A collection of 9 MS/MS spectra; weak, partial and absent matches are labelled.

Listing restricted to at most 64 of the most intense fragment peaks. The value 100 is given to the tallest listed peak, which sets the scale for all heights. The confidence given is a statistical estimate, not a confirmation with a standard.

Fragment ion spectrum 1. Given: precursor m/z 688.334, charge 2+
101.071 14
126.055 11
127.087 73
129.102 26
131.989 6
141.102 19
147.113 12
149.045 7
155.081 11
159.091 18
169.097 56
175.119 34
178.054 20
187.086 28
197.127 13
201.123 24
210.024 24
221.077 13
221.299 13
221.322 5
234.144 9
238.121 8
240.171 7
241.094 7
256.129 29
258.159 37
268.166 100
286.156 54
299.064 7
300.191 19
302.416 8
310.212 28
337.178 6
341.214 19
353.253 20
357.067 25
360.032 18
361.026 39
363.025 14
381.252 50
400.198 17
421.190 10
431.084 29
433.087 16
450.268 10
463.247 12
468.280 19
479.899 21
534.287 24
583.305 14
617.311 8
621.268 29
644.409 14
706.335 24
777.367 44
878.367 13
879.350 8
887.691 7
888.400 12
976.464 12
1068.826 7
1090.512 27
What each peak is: imm. Q at 101.071; y1-H2O at 129.102; y1 at 147.113; imm. W at 159.091; y2 at 234.144; a2 at 258.159; b2 at 286.156; b3 at 400.198; y5 at 463.247; y6 at 534.287; y8 at 706.335; y9 at 777.367; y10-NH3 at 888.400; y11 at 976.464; y12 at 1090.512
Best match: VWNAQAGN[+0.9840]AGATSK
Estimated probability: 0.98
Close rivals: none
Chemical formula: C58H90N18O21
Explained intensity: 26%
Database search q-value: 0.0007

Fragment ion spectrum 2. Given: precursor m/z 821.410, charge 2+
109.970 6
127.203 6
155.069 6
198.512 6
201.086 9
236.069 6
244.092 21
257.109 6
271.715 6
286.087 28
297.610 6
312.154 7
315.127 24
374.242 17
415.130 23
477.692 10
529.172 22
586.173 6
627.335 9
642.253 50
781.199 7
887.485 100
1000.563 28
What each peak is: internal AE at 201.086; internal EN at 244.092; b3 at 286.087; y4 at 374.242; b4 at 415.130; b5 at 529.172; internal PSTVEL at 627.335; b6 at 642.253; y9 at 887.485; y10 at 1000.563
Best match: C[+39.9949]AAENIIPSTVELGGK
Estimated probability: 0.40
Close rivals: none

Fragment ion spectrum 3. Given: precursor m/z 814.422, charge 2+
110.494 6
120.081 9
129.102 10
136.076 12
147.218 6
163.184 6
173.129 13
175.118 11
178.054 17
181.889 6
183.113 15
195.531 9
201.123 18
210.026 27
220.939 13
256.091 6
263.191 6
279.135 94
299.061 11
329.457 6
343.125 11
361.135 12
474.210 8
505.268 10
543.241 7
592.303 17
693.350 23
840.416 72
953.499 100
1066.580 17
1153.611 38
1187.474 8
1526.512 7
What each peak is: imm. F at 120.081; a2 at 173.129; y1 at 175.118; b2-H2O at 183.113; b2 at 201.123; internal SSDA at 361.135; b5 at 474.210; y5 at 505.268; b6-H2O at 543.241; y6 at 592.303; y7 at 693.350; y8 at 840.416; y9 at 953.499; y10 at 1066.580; y11 at 1153.611
Best match: LSSDASIIFTSSSVGR picked at isotope +1
Estimated probability: 0.99
Close rivals: none
Chemical formula: C69H115N19O26
Explained intensity: 59%
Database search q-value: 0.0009

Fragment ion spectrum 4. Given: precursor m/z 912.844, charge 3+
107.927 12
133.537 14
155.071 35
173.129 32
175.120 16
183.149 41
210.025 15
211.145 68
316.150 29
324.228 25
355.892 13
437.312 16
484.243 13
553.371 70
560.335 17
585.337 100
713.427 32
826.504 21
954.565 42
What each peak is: y1 at 175.120; a2 at 183.149; b2 at 211.145; b3 at 324.228; b4 at 437.312; y5 at 585.337; y6 at 713.427; y7 at 826.504; y8 at 954.565
Best match: LPILVDQGERDDFLAVQLKPEALR picked at isotope +1
Estimated probability: 0.90
Close rivals: none
Chemical formula: C123H203N33O37
Explained intensity: 59%
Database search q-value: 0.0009

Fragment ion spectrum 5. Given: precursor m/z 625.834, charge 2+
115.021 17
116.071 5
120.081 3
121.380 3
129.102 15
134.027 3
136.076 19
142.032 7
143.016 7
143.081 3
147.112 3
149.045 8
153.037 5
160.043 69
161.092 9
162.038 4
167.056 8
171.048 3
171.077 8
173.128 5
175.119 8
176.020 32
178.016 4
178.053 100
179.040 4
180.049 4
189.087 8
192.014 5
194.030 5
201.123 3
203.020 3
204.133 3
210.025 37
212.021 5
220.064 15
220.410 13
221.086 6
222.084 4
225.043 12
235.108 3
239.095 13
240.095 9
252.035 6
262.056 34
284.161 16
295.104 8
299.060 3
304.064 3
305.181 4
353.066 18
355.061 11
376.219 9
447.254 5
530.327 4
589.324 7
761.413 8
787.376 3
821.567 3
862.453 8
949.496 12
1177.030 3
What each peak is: y1-H2O at 129.102; y1 at 147.112; a2 at 161.092; b2-H2O at 171.077; b2 at 189.087; y2 at 204.133; b3-H2O at 284.161; y3 at 305.181; y4 at 376.219; y5 at 447.254; y7 at 589.324; y9 at 761.413; y10 at 862.453; y11 at 949.496
Best match: STLSTTAAAAATGK
Estimated probability: 0.90
Close rivals: none
Chemical formula: C51H91N15O21
Explained intensity: 17%
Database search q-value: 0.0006

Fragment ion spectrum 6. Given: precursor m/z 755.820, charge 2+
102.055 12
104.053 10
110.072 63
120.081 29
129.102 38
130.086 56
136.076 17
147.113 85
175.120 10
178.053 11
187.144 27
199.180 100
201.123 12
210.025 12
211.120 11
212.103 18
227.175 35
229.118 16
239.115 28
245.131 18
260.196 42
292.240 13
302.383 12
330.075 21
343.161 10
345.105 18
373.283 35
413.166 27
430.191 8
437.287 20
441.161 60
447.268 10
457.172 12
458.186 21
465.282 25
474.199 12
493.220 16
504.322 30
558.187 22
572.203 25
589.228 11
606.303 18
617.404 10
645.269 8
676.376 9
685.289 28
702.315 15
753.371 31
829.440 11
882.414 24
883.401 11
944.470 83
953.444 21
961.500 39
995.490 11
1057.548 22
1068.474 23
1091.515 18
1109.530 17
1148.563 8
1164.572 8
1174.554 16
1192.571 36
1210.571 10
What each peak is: imm. E at 102.055; imm. F at 120.081; y1 at 175.120; b3 at 330.075; y4 at 493.220; b5 at 558.187; y5 at 606.303; y6 at 753.371; y7 at 882.414; y8 at 953.444; y9 at 1068.474
Best match: C[+39.9949]GELDAEFLC[+57.0215]SAR
Estimated probability: 0.40
Close rivals: none

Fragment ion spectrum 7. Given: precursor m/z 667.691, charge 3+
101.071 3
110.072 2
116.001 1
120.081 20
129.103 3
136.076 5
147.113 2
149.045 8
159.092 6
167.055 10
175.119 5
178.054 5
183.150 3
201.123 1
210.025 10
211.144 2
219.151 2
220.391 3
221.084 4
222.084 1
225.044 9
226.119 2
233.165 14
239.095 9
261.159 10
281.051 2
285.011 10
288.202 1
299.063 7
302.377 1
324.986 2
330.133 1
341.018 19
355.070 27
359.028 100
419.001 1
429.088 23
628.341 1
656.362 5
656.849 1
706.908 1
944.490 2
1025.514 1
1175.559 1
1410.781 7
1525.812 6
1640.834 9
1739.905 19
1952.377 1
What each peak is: imm. Q at 101.071; imm. F at 120.081; y1 at 175.119; a2 at 233.165; b2 at 261.159; y12^2 at 656.362; y13 at 1410.781; y14 at 1525.812; y15 at 1640.834; y16 at 1739.905
Best match: LFVDDVGERPSQVIQAAR picked at isotope +1
Estimated probability: 0.85
Close rivals: none
Chemical formula: C87H142N26O28
Explained intensity: 25%
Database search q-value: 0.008

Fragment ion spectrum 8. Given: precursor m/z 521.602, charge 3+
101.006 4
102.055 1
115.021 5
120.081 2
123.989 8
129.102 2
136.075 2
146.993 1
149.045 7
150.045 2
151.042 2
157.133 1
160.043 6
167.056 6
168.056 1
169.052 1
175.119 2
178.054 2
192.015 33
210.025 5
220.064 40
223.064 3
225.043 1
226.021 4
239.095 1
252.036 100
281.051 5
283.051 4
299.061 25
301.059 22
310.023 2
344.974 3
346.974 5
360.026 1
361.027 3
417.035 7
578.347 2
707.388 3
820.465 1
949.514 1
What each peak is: imm. E at 102.055; imm. F at 120.081; y1 at 175.119; y5 at 578.347; y6 at 707.388; y7 at 820.465; y8 at 949.514
Best match: QGQNSVEIEAFGKR
Estimated probability: 0.85
Close rivals: none
Chemical formula: C66H107N21O23
Explained intensity: 4%
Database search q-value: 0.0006

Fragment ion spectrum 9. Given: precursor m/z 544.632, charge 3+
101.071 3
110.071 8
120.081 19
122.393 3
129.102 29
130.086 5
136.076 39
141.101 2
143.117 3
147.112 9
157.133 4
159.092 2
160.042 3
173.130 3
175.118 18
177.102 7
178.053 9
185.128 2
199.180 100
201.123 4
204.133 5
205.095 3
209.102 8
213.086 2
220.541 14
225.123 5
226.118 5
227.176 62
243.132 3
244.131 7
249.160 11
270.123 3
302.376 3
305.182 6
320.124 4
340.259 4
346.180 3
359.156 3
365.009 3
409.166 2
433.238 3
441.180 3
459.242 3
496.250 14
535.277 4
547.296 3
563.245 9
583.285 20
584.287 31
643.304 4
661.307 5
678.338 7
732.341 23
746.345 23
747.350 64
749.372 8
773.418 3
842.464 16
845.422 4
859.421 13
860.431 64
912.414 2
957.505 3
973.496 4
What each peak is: imm. Q at 101.071; imm. F at 120.081; y1-H2O at 129.102; y1-NH3 at 130.086; y1 at 147.112; a2 at 199.180; y2 at 204.133; b2 at 227.176; y3 at 305.182; internal GFD at 320.124; internal DKD at 359.156; y4 at 433.238; y8 at 842.464; y9 at 957.505
Best match: LLGFDKDPQAIQTGK picked at isotope +1
Estimated probability: 0.99
Close rivals: none
Chemical formula: C73H119N19O23
Explained intensity: 35%
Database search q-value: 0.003

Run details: The peptides result from digestion with trypsin. The mass spectrometer used for acquisition was Orbitrap Fusion. Fragment peaks have been charge-reduced to 1+ wherever their charge could be determined.